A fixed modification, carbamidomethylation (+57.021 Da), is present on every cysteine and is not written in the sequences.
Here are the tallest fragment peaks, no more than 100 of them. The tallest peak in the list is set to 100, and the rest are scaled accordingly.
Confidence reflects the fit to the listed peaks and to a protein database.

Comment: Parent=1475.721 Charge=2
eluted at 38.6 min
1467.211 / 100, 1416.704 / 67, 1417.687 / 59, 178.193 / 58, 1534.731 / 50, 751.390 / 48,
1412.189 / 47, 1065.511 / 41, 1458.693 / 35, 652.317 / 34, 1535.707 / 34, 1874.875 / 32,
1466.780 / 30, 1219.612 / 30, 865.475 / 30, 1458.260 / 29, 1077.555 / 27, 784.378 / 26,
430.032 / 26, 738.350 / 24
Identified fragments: {"652.317": "b6", "751.390": "b7", "865.475": "y7", "1077.555": "y9", "1416.704": "y12", "1417.687": "y26-NH3++", "1467.211": "precursor-NH3++", "1534.731": "b15"}
Putative peptide: VPGNFHVSTHSATAQPQNPDMTHVIHK
Conf.: low
Observed mass: 2949.427 Da

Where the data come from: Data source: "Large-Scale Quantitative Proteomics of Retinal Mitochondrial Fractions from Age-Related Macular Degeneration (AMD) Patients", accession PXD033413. Sample source (organism): Homo sapiens. The protease used was trypsin. The mass spectrometer was Orbitrap Fusion Lumos.